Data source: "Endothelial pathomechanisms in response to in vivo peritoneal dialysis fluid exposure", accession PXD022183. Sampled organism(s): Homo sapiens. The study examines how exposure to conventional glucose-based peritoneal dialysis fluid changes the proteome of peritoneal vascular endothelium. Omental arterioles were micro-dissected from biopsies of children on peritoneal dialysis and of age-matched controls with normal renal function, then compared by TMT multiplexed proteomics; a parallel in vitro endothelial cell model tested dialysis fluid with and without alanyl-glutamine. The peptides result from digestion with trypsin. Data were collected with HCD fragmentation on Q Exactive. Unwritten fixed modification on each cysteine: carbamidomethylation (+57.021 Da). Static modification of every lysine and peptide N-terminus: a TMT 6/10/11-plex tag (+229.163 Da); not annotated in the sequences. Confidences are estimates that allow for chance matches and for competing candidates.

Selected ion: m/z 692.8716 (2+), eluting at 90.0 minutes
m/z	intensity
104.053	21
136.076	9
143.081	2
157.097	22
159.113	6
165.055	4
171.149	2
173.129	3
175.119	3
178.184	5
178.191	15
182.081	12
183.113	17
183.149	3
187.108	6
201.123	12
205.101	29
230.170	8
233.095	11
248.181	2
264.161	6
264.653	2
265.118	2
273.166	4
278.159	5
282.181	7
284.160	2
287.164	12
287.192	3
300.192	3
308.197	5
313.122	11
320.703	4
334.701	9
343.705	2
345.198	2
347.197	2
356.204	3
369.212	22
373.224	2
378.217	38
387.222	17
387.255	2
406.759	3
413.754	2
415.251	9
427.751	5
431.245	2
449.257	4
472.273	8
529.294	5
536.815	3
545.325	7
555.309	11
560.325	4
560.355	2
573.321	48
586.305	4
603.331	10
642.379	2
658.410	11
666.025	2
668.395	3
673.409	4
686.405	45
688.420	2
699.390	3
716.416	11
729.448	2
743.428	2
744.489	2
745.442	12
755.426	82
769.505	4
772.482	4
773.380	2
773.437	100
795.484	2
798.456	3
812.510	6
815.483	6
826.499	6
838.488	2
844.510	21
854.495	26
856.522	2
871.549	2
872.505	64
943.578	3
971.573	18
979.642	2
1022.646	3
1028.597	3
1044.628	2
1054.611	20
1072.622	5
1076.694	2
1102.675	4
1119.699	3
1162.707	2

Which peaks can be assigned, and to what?
* 104.053 = Imm-M
* 136.076 = Imm-Y
* 159.113 = internal-SV-CO
* 173.129 = internal-LS-CO
* 182.081 = y1
* 183.113 = internal-LS-H2O
* 187.108 = internal-SV
* 201.123 = internal-LS
* 205.101 = internal-TM-CO
* 230.170 = intact tag
* 233.095 = internal-TM
* 282.181 = internal-LSV-H2O
* 287.192 = b1
* 300.192 = internal-LSV
* 313.122 = y2
* 387.222 = internal-SVVT
* 387.255 = a2
* 415.251 = b2
* 472.273 = b3
* 545.325 = a4
* 555.309 = b4-H2O
* 573.321 = b4
* 658.410 = a5
* 668.395 = b5-H2O
* 686.405 = b5
* 745.442 = a6
* 755.426 = b6-H2O
* 773.437 = b6
* 844.510 = a7
* 854.495 = b7-H2O
* 872.505 = b7
* 943.578 = a8
* 971.573 = b8
* 1044.628 = a9
* 1054.611 = b9-H2O
* 1072.622 = b9

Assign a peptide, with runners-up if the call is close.
GQGTLSVVTMY
Match confidence: 99%

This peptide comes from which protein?
Complement C3 (C3, P01024), residues 1338 to 1348.

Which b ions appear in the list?
b1, b2, b3, b4, b5, b6, b7, b8 and b9.